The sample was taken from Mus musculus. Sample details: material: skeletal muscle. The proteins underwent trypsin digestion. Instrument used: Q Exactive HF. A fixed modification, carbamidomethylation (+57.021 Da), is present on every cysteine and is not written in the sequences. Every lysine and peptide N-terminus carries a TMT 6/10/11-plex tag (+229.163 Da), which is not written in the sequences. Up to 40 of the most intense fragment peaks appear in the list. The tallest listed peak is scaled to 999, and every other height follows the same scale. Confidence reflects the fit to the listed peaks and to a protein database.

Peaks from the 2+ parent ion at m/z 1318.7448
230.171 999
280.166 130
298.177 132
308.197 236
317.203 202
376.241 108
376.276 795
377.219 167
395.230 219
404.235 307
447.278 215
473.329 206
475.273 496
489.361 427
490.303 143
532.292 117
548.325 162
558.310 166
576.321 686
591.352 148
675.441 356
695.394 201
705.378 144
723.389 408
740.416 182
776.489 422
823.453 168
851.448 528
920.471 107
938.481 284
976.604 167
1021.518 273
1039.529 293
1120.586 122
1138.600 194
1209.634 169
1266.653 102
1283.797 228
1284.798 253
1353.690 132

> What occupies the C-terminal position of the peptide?
The residue is lysine (K).

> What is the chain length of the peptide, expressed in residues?
Residues: 21.

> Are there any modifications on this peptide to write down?
No reportable modification.

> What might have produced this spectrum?
SSATFQSTVAGSPPISITWLK
Reliability: 99%

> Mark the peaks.
376.276 [y(1)] | 489.361 [y(2)] | 675.441 [y(3)] | 776.489 [y(4)] | 976.604 [y(6)] | 1283.797 [y(9)] | 317.203 [b(1)] | 404.235 [b(2)] | 475.273 [b(3)] | 576.321 [b(4)] | 723.389 [b(5)] | 851.448 [b(6)] | 938.481 [b(7)] | 1039.529 [b(8)] | 1138.600 [b(9)] | 1209.634 [b(10)] | 1266.653 [b(11)] | 1353.690 [b(12)] | 558.310 [b(4)-H2O] | 705.378 [b(5)-H2O] | 920.471 [b(7)-H2O] | 1021.518 [b(8)-H2O] | 1120.586 [b(9)-H2O] | 376.241 [a(2)] | 447.278 [a(3)] | 548.325 [a(4)] | 695.394 [a(5)] | 823.453 [a(6)] | 280.166 [int(PIS-H2O)] | 298.177 [int(PIS)] | 308.197 [int(PPI)] | 395.230 [int(SPPI)] | 230.171 [cleaved tag] | 1284.798 [y(9) 13C]

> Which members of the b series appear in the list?
b1, b2, b3, b4, b5, b6, b7, b8, b9, b10, b11 and b12.

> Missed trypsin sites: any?
None were missed.

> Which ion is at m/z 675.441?
That peak, m/z 675.441, is y(3): the last 3 residues (WLK), charge 1+.